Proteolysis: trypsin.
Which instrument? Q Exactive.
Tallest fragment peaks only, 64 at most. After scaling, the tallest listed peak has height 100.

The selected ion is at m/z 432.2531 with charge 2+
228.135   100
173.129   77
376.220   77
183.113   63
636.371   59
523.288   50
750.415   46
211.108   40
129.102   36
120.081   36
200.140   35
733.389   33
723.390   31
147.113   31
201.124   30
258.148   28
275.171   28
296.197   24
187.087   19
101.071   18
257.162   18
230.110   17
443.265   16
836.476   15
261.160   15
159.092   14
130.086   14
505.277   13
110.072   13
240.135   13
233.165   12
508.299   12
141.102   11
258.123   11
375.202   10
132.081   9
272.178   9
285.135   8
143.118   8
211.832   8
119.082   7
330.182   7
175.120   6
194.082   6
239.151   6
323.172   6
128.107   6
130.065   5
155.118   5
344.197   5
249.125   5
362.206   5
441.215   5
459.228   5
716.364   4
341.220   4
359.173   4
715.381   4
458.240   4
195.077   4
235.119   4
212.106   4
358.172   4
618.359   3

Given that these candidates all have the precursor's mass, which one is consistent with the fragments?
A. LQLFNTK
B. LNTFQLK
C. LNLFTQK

Selected: C, LNLFTQK.

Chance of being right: 99%
Peak assignments: 101.071 [immonium Q]; 120.081 [immonium F]; 129.102 [y1-H2O]; 130.086 [y1-NH3]; 147.113 [y1]; 200.140 [a2]; 211.108 [b2-NH3]; 228.135 [b2]; 233.165 [internal-LF-CO]; 249.125 [internal-FT]; 257.162 [y2-H2O]; 258.148 [y2-NH3]; 261.160 [internal-LF]; 275.171 [y2]; 341.220 [b3]; 344.197 [internal-LFT-H2O]; 362.206 [internal-LFT]; 375.202 [internal-NLF]; 376.220 [y3]; 505.277 [y4-H2O]; 523.288 [y4]; 618.359 [y5-H2O]; 636.371 [y5]; 733.389 [y6-NH3]; 750.415 [y6]